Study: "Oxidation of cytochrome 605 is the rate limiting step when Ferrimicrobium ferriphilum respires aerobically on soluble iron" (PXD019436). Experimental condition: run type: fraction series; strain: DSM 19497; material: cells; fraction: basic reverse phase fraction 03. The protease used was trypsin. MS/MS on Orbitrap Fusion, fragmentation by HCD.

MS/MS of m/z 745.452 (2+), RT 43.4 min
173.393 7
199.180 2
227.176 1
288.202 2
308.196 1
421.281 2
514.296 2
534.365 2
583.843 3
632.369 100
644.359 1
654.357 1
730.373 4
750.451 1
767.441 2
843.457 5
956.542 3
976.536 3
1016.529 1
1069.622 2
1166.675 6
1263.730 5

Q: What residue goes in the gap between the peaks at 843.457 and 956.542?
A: The observed gap, 113.085, agrees with the residue mass of leucine or isoleucine (L/I), 113.084.

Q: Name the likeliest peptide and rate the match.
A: LLPPLIISEPELR (confidence 0.99)

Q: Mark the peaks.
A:
| m/z | ion |
|---|---|
| 288.202 | y2 |
| 514.296 | y4 |
| 730.373 | y6 |
| 843.457 | y7 |
| 956.542 | y8 |
| 1069.622 | y9 |
| 1166.675 | y10 |
| 583.843 | y10++ |
| 1263.730 | y11 |
| 632.369 | y11++ |
| 227.176 | b2 |
| 421.281 | b4 |
| 534.365 | b5 |
| 199.180 | a2 |
| 308.196 | int(LPP) |

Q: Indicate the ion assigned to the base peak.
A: m/z 632.369 represents y11++, namely the last 11 residues (PPLIISEPELR), charge 2+.

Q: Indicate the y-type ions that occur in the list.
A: y2, y4, y6, y7, y8, y9, y10 and y11.

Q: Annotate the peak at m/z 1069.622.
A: Peak at m/z 1069.622, assigned y9: the last 9 residues (LIISEPELR), charge 1+.

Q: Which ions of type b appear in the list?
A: b2, b4 and b5.